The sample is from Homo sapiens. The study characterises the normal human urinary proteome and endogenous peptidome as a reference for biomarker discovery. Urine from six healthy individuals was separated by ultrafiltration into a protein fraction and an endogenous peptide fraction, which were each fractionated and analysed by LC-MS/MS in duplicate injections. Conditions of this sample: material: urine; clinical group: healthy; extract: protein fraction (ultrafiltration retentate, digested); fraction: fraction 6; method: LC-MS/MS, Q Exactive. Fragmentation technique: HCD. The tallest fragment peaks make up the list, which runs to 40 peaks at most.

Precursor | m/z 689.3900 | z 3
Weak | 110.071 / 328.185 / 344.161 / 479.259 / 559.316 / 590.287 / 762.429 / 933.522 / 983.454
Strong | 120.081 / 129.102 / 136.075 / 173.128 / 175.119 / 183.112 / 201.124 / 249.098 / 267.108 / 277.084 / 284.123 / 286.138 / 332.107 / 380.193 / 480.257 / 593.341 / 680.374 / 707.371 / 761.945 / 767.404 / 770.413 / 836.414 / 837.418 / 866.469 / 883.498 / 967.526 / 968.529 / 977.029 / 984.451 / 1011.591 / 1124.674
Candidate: LSEDVADVLLKLPNPSTVR, 0.99
Calculated monoisotopic mass: 2065.1419 Da
Mass error: +3.0 ppm
Matched intensity: 46%
Order not shown by the fragments: E3-V5, A6-L9, P13-N14, P15-V18
Peak labels: y7 770.413, y8 883.498, a2 173.128, y8-NH3 866.469, b2 201.124, y9 1011.591, y1 175.119, y18-NH3^2+ 968.529, y14^2+ 761.945, int(SED) 332.107, y18^2+ 977.029, b2-H2O 183.112, y10 1124.674, int(DVA) 286.138, y6-H2O^2+ 328.185, y17^2+ 933.522, y5 559.316
Probably mixed in: EHIVDLEM(+15.99)LTVSSIGTFR, charge 3, m/z 688.35; its peaks: b2 267.108, b3 380.193, b4 479.259, y4 480.257, y5 593.341, y6 680.374, b6 707.371, y7 767.404, b7 836.414, b8 983.454